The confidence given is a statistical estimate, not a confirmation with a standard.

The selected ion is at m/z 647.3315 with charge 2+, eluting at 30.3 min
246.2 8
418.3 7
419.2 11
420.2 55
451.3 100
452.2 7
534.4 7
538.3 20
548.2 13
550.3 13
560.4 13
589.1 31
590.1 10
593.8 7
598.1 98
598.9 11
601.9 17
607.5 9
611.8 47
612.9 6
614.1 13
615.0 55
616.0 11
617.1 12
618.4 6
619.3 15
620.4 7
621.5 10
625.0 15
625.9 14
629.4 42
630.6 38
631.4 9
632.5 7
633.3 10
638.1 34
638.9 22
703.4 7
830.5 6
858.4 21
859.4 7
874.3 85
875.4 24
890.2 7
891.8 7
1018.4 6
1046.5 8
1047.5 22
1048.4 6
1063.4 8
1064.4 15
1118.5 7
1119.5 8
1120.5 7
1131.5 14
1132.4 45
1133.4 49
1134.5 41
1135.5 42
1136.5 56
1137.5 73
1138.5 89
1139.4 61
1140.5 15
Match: (+304.21)-DGGNPLC(+57.02)TR (95%)
PTMs: a TMTpro tag on the N-terminus and carbamidomethylation on C7
Molecular formula: C46[13C]7H89N15[15N]2O18S
Precursor error: +1.3 ppm
Bond coverage: 5 of 8
Organism: Homo sapiens
Precursor neutral mass: 1292.648 Da
Stretches of unproven order: N4-L6
Identified fragments:
ion	m/z
y3-H2O+	418.3
y3-NH3+	419.2
b1+	420.2
b3+	534.4
parent-H2O++	638.1
a6+	830.5
b6+	858.4
b6+ M+1	859.4
y8+	874.3
y8+ M+1	875.4
b7+	1018.4
b8+	1119.5
b8+ M+1	1120.5

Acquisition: In terms of species, the sample is from Homo sapiens. Sample conditions: material: retina (macular punch inferior to fovea); mixed in multiplex: post-mortem interval 12 h and 18 h, 7 donors; fraction: high pH fraction 20% acetonitrile. The enzyme used for digestion was trypsin. Fragment spectra were generated by CID and measured on Orbitrap Eclipse. Fragment m/z values are accurate only to about 0.5.